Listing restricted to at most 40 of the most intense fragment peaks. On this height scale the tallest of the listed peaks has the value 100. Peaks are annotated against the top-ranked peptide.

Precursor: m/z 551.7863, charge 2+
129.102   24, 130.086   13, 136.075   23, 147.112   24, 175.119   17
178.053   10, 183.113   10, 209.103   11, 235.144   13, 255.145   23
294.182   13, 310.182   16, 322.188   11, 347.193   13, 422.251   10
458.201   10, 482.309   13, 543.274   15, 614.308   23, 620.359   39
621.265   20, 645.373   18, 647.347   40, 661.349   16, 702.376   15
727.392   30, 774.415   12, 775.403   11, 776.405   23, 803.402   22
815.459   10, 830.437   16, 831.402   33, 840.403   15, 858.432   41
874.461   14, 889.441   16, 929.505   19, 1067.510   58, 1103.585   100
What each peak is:
mz,ion
831.402,b6+
136.075,imm(Y)
255.145,y2-NH3+
803.402,a6+
621.265,b4+
645.373,y5+
175.119,y1+
889.441,y7+
543.274,p-NH3++
482.309,y4+
774.415,y6+
458.201,b3+
Candidate: [Carbamidomethyl]-RDEYPLPR [0.75]
Observed mass: 1101.558 Da

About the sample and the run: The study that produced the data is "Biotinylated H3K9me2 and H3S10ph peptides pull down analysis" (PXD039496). Origin (species): Mus musculus. Sample conditions: strain: EGFP-SSC cell line; material: spermatogonial stem cell lysate; treatment: H3K9me2 peptide bait; time: 48 h differentiation co-culture; extract: biotin-streptavidin peptide pull-down, on-bead digest. Enzyme used for proteolysis: trypsin. Tandem mass spectra were obtained on Orbitrap Fusion Lumos. These are deconvoluted peaks, so an ion of higher charge, the precursor included, can appear at its 1+ m/z.